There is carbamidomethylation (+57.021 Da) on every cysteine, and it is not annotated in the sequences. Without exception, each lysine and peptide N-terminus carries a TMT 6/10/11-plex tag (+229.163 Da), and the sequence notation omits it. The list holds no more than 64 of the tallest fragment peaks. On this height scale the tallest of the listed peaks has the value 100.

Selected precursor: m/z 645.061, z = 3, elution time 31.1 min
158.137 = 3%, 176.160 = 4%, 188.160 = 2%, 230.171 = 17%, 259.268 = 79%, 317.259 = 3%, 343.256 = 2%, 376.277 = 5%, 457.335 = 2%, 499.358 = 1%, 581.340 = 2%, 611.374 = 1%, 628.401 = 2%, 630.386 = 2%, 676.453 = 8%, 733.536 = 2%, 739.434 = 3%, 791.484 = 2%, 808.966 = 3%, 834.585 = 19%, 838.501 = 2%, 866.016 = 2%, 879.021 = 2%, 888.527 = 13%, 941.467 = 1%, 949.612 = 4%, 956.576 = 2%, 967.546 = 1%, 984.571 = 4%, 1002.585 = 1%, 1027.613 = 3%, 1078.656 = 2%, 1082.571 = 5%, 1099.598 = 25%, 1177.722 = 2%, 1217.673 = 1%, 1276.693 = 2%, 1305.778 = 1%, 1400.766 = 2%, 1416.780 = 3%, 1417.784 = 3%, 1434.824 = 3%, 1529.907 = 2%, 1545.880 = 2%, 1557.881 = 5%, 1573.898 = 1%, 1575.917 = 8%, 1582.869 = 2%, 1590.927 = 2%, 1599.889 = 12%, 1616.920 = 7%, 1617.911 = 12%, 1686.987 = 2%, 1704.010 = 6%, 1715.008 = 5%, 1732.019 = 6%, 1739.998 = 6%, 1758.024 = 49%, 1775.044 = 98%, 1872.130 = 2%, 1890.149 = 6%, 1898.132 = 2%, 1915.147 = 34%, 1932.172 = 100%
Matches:
1) LREQVEDTKK [almost certain, 99%]
Mods: only the fixed ones; Elemental formula: C76[13C]12H152N19[15N]3O25; Calculated monoisotopic mass: 1932.1613 Da; Matched intensity: 17%; Cleavages seen: 9 of 9; Protein: Negative regulator of genetic competence ClpC/MecB (clpC, P37571); Protein positions: 449-458; Organism: Bacillus subtilis
Fragment assignments: [(230.17, "cleaved tag"), (343.26, "b1"), (376.28, "y1"), (499.36, "b2"), (611.37, "b3-NH3"), (628.40, "b3"), (733.54, "y2"), (739.43, "b4-NH3"), (834.59, "y3"), (838.50, "b5-NH3"), (949.61, "y4"), (956.58, "a6"), (967.55, "b6-NH3"), (984.57, "b6"), (1078.66, "y5"), (1082.57, "b7-NH3"), (1099.60, "b7"), (1177.72, "y6"), (1305.78, "y7"), (1434.82, "y8"), (1573.90, "y9-NH3"), (1590.93, "y9")]

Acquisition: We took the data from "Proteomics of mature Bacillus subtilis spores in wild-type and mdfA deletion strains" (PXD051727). The sample was taken from Bacillus subtilis PY79. Sample conditions: strain: PY79; material: mature spores; extract: high pH reversed-phase peptide fraction; fraction: 4. Digestion protease: trypsin. Spectra from Orbitrap Fusion.